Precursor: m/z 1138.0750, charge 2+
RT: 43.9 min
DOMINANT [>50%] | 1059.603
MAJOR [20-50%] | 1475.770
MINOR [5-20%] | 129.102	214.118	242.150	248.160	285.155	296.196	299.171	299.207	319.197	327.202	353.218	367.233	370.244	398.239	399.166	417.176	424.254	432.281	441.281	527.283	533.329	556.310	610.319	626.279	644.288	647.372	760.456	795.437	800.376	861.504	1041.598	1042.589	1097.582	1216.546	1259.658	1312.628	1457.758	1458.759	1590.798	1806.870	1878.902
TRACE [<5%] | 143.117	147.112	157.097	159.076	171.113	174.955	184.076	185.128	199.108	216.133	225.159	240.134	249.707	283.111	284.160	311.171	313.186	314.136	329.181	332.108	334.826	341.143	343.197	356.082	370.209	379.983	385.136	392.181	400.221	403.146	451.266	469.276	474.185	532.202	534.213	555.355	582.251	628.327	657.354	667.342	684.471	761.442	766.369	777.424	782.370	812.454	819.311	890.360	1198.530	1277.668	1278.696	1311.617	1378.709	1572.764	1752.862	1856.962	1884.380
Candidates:
1. GVGLAASEDPTW[Dioxidation]PTTLNTLATK | probable
Modified residues: dioxidation on W12
Elemental formula: C99H159N25O36
Order taken from the database: G1-V2, P13-T14
Fragment annotation:
- 147.112: y1
- 248.160: y2
- 319.197: y3
- 432.281: y4
- 533.329: y5
- 647.372: y6
- 760.456: y7
- 861.504: y8
- 1059.603: y10
- 1277.668: y11
- 1378.709: y12
- 1475.770: y13
- 1590.798: y14
- 1806.870: y16
- 157.097: b2
- 214.118: b3
- 327.202: b4
- 398.239: b5
- 469.276: b6
- 556.310: b7
- 800.376: b9
- 1216.546: b12
- 1041.598: y10-H2O
- 1259.658: y11-H2O
- 1457.758: y13-H2O
- 451.266: b6-H2O
- 667.342: b8-H2O
- 782.370: b9-H2O
- 1198.530: b12-H2O
- 129.102: a2
- 299.207: a4
- 370.244: a5
- 441.281: a6
- 143.117: GL-CO internal
- 159.076: AS internal
- 171.113: GL internal
- 185.128: LA internal
- 199.108: PT internal
- 242.150: GLA internal
- 311.171: TLN-H2O internal
- 313.186: GLAA internal
- 314.136: DPT internal
- 329.181: TLN internal
- 332.108: SED internal
- 343.197: LAAS internal
- 399.166: PTW[Dioxidation]-H2O internal
- 400.221: NTLA internal
- 403.146: ASED internal
- 417.176: PTW[Dioxidation] internal
- 527.283: PTTLN internal
- 532.202: DPTW[Dioxidation] internal
- 628.327: PTTLNT internal
- 1458.759: y13-H2O isotope

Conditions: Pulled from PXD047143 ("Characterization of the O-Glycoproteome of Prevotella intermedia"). Source species: Prevotella intermedia ATCC 25611 = DSM 20706. Proteins were proteolysed with trypsin. The data come from Orbitrap Fusion Lumos.